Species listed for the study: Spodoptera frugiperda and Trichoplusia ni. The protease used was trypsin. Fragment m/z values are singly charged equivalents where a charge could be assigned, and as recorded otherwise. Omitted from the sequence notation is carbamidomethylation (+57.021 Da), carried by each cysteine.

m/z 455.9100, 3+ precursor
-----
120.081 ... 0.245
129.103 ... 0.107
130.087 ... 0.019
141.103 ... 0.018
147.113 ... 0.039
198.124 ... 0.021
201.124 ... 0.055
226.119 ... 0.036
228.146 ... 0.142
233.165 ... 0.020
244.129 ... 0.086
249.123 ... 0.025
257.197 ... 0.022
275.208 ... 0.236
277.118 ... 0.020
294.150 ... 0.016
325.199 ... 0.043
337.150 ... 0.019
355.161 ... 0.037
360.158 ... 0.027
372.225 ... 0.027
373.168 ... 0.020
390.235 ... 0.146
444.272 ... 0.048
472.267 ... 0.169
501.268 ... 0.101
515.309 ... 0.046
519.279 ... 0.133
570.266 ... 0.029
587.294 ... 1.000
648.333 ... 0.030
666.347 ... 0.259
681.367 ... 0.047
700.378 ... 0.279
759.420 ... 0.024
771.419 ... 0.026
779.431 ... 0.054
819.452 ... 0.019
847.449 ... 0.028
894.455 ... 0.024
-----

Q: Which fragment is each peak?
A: 147.11 -> y1, 275.21 -> y2, 390.24 -> y3, 519.28 -> y4, 666.35 -> y5, 779.43 -> y6, 894.46 -> y7, 228.15 -> b2, 325.20 -> b3, 472.27 -> b4, 587.29 -> b5, 294.15 -> b5++, 700.38 -> b6, 847.45 -> b7, 129.10 -> y1-H2O, 130.09 -> y1-NH3, 257.20 -> y2-H2O, 372.23 -> y3-H2O, 501.27 -> y4-H2O, 648.33 -> y5-H2O, 570.27 -> b5-NH3, 444.27 -> a4, 819.45 -> a7, 244.13 -> internal-N[Deamidated]K, 249.12 -> internal-FE-CO, 277.12 -> internal-FE, 360.16 -> internal-PFD, 120.08 -> imm(F)

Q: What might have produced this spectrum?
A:
  RAPFDLFEN[Deamidated]KK: 99%

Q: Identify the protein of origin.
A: Heat shock protein 83 (SFRICE030031.2, A0A2H1WKY2, Spodoptera frugiperda), residues 332 to 342; it is shared, with other genes numbering 2.

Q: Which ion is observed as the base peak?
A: The ion at m/z 587.294 is b5, corresponding to the first 5 residues (RAPFD), charge 1+.

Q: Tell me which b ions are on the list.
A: b2, b3, b4, b5, b6 and b7.